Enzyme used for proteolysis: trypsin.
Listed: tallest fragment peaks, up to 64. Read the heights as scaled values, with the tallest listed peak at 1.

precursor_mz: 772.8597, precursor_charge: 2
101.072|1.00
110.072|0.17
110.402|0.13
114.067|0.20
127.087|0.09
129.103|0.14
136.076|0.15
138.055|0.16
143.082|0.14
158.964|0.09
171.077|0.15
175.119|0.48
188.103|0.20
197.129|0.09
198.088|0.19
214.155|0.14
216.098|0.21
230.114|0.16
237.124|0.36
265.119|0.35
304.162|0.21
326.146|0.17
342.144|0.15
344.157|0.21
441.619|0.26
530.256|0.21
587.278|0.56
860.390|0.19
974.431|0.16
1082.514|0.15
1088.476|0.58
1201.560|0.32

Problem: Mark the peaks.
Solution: immonium Q at 101.072, y1 at 175.119, a2 at 188.103, b2-H2O at 198.088, b2 at 216.098, int(TQ) at 230.114, y2 at 304.162, b3-H2O at 326.146, b3 at 344.157, y4 at 530.256, y5 at 587.278, y7 at 860.390, y8 at 974.431, y9 at 1088.476, y10 at 1201.560

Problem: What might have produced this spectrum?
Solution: NTQINNSWGPEER
Match confidence: almost certain, 99%
Alternatives: none

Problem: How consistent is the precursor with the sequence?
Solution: Taking 772.8580 as the calculated m/z, the error equals +2.1 ppm.

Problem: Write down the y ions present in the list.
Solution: y1, y2, y4, y5, y7, y8, y9 and y10.

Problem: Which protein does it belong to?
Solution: Galectin-5 (Lgals5, P47967), residues 70 to 82 (not unique: other genes encoding it, 1).